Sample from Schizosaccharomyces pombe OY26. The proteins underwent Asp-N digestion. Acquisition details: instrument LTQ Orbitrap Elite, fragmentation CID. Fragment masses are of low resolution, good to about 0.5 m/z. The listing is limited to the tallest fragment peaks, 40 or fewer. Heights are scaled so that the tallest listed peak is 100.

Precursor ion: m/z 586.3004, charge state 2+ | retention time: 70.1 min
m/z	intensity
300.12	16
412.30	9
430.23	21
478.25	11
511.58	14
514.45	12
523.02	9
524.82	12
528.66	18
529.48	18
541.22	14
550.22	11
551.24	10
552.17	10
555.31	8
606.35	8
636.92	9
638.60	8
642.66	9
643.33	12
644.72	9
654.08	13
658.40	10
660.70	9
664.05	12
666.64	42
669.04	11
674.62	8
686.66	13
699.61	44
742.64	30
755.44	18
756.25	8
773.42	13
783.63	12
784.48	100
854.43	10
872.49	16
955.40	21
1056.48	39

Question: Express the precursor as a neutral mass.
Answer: Using (m/z − 1.00728) × 2, the mass is 1170.586 Da.

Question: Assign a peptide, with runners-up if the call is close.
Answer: {"DAIVDEVGRTP": 0.98}

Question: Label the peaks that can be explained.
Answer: b3 at 300.12, y4-H2O at 412.30, y4 at 430.23, b5 at 514.45, b6 at 643.33, y6 at 658.40, y7-H2O at 755.44, y7-H2O 13C at 756.25, y7 at 773.42, y8-H2O at 854.43, y8 at 872.49, b9 at 955.40, y10 or b10 at 1056.48

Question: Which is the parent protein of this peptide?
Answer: Uncharacterized protein C167.05 (SPAC167.05, P87132), residues 591 to 601.

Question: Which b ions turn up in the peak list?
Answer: b3, b5, b6 and b9.

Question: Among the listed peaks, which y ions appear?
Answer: y4, y6, y7 and y8.